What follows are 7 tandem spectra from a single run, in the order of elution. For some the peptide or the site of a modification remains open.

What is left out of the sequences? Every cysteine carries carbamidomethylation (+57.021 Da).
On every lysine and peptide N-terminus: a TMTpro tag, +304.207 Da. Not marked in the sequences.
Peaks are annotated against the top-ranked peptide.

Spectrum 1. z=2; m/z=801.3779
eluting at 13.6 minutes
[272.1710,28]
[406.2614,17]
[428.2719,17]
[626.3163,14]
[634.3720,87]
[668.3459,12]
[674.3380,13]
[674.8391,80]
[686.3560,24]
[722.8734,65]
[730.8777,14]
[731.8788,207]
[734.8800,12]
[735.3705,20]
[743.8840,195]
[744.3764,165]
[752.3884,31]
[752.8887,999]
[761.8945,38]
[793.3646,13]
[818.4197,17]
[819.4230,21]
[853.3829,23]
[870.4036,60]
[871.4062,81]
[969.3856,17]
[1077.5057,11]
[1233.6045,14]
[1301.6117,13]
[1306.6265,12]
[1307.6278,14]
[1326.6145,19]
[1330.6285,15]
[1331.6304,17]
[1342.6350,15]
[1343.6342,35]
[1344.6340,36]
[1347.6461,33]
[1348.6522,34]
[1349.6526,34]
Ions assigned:
ion	m/z
y2 +PR	272.17
y3 +R	428.27
y5 +EE	686.36
b1 +T	406.26
b3 +LD	634.37
y5-H2O	668.35
y7-H3PO4	870.40
b5-H3PO4	818.42
parent-H3PO4++	752.39
Top hit: TLDS(+79.97)DEERPR, probability 90%
Mass error: -0.4 ppm | Explained intensity: 11% | Taxon: Homo sapiens

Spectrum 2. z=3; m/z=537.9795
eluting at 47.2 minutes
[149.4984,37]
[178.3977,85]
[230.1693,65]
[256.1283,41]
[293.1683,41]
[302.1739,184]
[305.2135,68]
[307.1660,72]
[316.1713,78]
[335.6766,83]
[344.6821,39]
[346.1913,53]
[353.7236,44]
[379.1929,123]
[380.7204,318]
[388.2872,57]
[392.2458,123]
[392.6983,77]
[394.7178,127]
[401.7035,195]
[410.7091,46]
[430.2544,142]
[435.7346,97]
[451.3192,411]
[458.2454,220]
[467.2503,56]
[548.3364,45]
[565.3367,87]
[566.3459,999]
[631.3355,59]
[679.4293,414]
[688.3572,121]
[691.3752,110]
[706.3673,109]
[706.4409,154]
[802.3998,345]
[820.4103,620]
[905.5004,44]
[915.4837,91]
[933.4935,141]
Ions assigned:
ion	m/z
y1 +K	451.32
y2 +D	566.35
y3 +L	679.43
b1 +S	392.25
b5	706.37
b6 +N	820.41
b7 +L	933.49
y2-H2O	548.34
b4-H2O	631.34
b5-H2O	688.36
b6-H2O	802.40
b7-H2O	915.48
a7	905.50
whole tag	305.21
Top hit: SS(-18.01)STGNLLDK, probability 35%; alternatively SSS(-18.01)TGNLLDK, probability 35%; alternatively SSST(-18.01)GNLLDK, probability 15%
The site of the modification is ambiguous.
Taxon: Homo sapiens

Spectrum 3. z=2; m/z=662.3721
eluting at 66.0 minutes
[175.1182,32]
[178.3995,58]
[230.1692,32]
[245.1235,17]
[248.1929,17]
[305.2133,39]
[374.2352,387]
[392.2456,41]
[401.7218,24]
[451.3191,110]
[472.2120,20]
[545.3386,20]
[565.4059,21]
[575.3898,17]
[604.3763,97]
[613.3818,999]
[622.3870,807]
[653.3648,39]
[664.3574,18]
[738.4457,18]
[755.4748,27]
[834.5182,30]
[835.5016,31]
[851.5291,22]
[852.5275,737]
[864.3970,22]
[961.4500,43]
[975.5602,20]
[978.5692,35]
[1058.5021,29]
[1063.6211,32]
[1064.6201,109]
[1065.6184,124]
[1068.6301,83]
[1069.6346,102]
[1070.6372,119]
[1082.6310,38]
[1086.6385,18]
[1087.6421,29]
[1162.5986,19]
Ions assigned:
ion	m/z
y1 +R	175.12
y5	545.34
y7 +PL	755.47
y8 +P	852.53
b1 +S(+79.97)	472.21
y2-NH3	245.12
y8-H2O	834.52
y8-NH3	835.50
b5-H3PO4	738.45
b6-H3PO4	851.53
parent-H3PO4++	613.38
parent-H2O++	653.36
whole tag	305.21
Top hit: S(+79.97)PPLGLISR, probability 99%
Mass error: +0.9 ppm | Explained intensity: 45% | Taxon: Homo sapiens

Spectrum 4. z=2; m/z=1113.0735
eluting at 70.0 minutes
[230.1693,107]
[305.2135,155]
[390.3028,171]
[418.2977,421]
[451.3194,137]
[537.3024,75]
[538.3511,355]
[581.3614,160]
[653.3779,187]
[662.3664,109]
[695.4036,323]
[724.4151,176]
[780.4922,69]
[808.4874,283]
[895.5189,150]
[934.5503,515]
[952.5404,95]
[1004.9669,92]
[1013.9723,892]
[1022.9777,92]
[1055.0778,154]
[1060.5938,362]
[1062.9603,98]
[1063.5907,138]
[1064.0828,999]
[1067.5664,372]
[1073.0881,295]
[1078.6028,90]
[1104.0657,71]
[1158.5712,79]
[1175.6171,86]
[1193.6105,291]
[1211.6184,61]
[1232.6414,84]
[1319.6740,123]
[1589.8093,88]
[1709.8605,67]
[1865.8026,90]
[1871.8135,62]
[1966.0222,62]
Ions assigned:
ion	m/z
y1 +K	451.32
y2 +S	538.35
y3 +D	653.38
y4 +A	724.42
y6 +PL	934.55
y8 +GS(+79.97)	1158.57
b1 +I	418.30
b2 +Y	581.36
b3 +N	695.40
b4 +I	808.49
b5 +S	895.52
b6 +G	952.54
b7 +N(+0.98)	1067.57
y8-H3PO4	1060.59
y9-H3PO4	1175.62
y10-H3PO4	1232.64
y11-H3PO4	1319.67
y14-H3PO4	1709.86
b9-H3PO4	1193.61
b13-H3PO4	1589.81
a1	390.30
a4	780.49
parent-H3PO4++	1064.08
parent-H2O++	1104.07
whole tag	305.21
Top hit: IYNISGN(+0.98)GS(+79.97)PLADSK, probability 90%
Mass error: +2.3 ppm | Explained intensity: 71% | Taxon: Homo sapiens

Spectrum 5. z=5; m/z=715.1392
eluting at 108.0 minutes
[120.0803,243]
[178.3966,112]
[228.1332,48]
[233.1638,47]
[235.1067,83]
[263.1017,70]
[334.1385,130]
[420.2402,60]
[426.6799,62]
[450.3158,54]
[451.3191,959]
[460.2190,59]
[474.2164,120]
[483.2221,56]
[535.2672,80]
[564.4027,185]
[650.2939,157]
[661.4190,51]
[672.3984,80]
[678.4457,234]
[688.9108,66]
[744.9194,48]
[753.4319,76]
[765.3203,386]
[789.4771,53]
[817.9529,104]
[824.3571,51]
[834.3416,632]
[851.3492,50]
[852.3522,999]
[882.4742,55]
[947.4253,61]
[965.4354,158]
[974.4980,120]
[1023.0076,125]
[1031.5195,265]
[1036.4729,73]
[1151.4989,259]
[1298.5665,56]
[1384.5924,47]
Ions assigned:
ion	m/z
y1 +K	451.32
y2 +L	564.40
y3 +N	678.45
y9++	688.91
y10++ +E	753.43
y11++ +E	817.95
y12++ +E	882.47
b1 +D	420.24
b2 +D	535.27
b3 +D	650.29
b4 +D	765.32
b5 +S	852.35
b6 +I	965.44
b7 +A	1036.47
b8 +D	1151.50
b9 +F	1298.57
y3-NH3	661.42
y4-NH3	789.48
y10-NH3++	744.92
y14-H3PO4++	974.50
y15-H3PO4++	1031.52
b5-H2O	834.34
b6-H2O	947.43
a5	824.36
LN internal	228.13
DF-CO internal	235.11
DF internal	263.10
ADF internal	334.14
imm. F	120.08
Top hit: DDDDSIADFLNS(+79.97)DEEEDRVSLQNLK picked at isotope +1, probability 99%
Explained intensity: 88% | Taxon: Homo sapiens

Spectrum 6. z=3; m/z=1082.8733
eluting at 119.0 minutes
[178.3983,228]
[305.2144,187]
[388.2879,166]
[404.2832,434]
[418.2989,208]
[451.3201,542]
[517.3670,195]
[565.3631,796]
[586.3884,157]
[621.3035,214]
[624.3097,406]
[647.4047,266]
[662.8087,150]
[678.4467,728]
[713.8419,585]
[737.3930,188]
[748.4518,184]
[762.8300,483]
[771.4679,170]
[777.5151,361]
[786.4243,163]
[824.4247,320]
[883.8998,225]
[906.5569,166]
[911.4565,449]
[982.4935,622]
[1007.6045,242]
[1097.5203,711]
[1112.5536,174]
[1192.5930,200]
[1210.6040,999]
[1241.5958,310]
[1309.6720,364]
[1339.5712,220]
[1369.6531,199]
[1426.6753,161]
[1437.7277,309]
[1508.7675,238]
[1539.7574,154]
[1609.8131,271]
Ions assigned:
ion	m/z
y1 +K	451.32
y2 +N	565.36
y3 +L	678.45
y4 +V	777.52
y5 +E	906.56
y6 +T	1007.60
b1 +L	418.30
b3 +TQ	647.40
b4 +T	748.45
whole tag	305.21
Top hit: LTQTS(+79.97)S(+79.97)TEQLNVLETETEVLNK picked at isotope +1, probability 45%; alternatively LTQTS(+79.97)ST(+79.97)EQLNVLETETEVLNK picked at isotope +1, probability 20%; alternatively LTQTSS(+79.97)T(+79.97)EQLNVLETETEVLNK picked at isotope +1, probability 10%; alternatively LTQTS(+79.97)STEQLNVLET(+79.97)ETEVLNK picked at isotope +1, probability 5%; alternatively something else, probability 20%
The site of the modification is ambiguous.

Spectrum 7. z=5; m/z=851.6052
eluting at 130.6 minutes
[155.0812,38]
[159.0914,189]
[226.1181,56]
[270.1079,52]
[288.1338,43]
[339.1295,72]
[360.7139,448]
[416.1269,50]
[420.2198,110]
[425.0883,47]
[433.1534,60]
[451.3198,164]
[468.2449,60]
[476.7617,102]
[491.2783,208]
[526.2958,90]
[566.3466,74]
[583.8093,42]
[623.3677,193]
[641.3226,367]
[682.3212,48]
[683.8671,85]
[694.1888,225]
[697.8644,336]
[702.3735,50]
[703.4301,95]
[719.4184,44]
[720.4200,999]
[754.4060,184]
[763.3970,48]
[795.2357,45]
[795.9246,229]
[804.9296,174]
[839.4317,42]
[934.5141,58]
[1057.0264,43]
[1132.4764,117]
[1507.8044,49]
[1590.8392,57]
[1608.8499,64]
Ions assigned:
ion	m/z
y1 +K	451.32
y2 +D	566.35
y3 +G	623.37
y4 +P	720.42
y4++	360.71
y6 +DV	934.51
b2 +AD	491.28
b4 +PN	702.37
b5 +H	839.43
b5++	420.22
b6++ +L	476.76
b7++ +V	526.30
b8++ +D	583.81
b9++ +D	641.32
b10++ +L	697.86
b11 +L	1507.80
b11++	754.41
b12 +T	1608.85
b12++	804.93
b6-NH3++	468.24
b12-H2O	1590.84
b12-H2O++	795.92
PG internal	155.08
PGA internal	226.12
PGD internal	270.11
TW internal	288.13
PCS(+79.97) internal	425.09
WMD internal	433.15
PCS(+79.97)PGD internal	694.19
imm. W	159.09
Top hit: ADPNHLVDDLLTPCS(+79.97)PGDPGAIEMTWMDVPGDK picked at isotope +2, probability 80%; alternatively ADPNHLVDDLLTPCSPGDPGAIEMT(+79.97)WMDVPGDK picked at isotope +2, probability 10%
The site of the modification is ambiguous.
Taxon: Homo sapiens

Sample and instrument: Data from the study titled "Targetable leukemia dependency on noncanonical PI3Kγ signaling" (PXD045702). The sample was sourced from Homo sapiens. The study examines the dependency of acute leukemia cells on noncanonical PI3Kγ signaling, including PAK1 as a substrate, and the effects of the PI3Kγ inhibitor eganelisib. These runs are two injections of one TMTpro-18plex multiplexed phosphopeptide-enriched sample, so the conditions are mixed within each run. Sample details: extract: phosphopeptide enrichment (Fe-NTA). The proteins were cleaved with trypsin. The instrument in this experiment was Orbitrap Fusion Lumos; ions were fragmented by HCD.